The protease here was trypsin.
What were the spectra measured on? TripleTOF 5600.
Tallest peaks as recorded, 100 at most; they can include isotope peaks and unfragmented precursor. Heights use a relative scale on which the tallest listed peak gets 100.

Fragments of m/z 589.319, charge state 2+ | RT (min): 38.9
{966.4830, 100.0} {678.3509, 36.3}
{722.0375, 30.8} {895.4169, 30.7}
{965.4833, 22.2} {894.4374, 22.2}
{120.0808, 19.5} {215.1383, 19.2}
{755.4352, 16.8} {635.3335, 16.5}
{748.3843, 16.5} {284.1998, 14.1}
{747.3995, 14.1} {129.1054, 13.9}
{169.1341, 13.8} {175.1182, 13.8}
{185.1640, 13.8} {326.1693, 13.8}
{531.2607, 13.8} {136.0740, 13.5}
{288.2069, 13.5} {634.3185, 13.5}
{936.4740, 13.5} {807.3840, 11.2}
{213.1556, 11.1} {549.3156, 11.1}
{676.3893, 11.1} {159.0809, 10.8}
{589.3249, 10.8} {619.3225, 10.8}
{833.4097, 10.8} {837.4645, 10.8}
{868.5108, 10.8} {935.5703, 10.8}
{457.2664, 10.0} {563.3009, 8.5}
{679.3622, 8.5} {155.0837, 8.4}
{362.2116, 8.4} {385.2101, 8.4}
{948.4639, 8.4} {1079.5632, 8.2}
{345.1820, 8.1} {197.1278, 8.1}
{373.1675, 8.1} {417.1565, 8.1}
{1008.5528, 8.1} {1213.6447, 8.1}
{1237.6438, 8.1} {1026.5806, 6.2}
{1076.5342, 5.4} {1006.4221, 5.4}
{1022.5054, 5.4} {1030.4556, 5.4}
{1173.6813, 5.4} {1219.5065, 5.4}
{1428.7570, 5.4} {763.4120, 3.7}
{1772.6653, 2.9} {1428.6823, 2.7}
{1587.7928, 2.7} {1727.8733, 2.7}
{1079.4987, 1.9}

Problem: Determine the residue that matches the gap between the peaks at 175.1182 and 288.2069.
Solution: The gap amounts to 113.0887; the matching residue is leucine or isoleucine (L/I) at residue mass 113.0841.

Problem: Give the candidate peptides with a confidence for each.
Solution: {"VLASEEFNIR": "90%"}

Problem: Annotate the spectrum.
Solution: y1 at 175.1182; y2 at 288.2069; y4 at 549.3156; y5 at 678.3509; y6 at 807.3840; y7 at 894.4374; y8 at 965.4833; b2 at 213.1556; b3 at 284.1998; y9-NH3(2+) at 531.2607; a2 at 185.1640; imm(F) at 120.0808

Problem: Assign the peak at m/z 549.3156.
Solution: m/z 549.3156 is labelled y4, which refers to the last 4 residues (FNIR), charge 1+.